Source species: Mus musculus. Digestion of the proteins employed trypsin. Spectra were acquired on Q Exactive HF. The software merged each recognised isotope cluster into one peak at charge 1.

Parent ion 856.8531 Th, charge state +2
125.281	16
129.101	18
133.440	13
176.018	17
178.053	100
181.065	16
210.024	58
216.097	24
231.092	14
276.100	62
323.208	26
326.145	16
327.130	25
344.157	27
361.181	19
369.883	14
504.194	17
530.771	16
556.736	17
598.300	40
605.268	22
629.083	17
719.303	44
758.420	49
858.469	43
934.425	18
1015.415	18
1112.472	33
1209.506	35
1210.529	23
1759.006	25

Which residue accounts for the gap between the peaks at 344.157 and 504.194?
Between the peaks lies a gap of 160.037, matching cysteine (C) with carbamidomethylation, for which the residue mass is 160.031.

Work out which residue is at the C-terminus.
C, that is, cysteine.

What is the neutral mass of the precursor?
The m/z less the proton mass (1.00728), all multiplied by 2, is 1711.692 Da.

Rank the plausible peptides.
{"TNQC[Carbamidomethyl]PPPC[Carbamidomethyl]C[Carbamidomethyl]PPKPC[Carbamidomethyl]": "almost certain, 99%"}

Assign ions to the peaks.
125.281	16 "unknown"
129.101	18 "unknown"
133.440	13 "unknown"
176.018	17 "unknown"
178.053	100 "unknown"
181.065	16 "unknown"
210.024	58 "unknown"
216.097	24 "b_2"
231.092	14 "unknown"
276.100	62 "y_2"
323.208	26 "internal PPK"
326.145	16 "b_3-H2O"
327.130	25 "b_3-NH3"
344.157	27 "b_3"
361.181	19 "unknown"
369.883	14 "unknown"
504.194	17 "b_4"
530.771	16 "unknown"
556.736	17 "y_9++"
598.300	40 "y_5"
605.268	22 "y_10++"
629.083	17 "unknown"
719.303	44 "b_12++"
758.420	49 "unknown"
858.469	43 "unknown"
934.425	18 "unknown"
1015.415	18 "y_8"
1112.472	33 "y_9"
1209.506	35 "y_10"
1210.529	23 "unknown"
1759.006	25 "unknown"

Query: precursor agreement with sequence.
The m/z calculates to 856.8542, so the error is -1.3 ppm.

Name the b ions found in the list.
b2, b3, b4 and b12.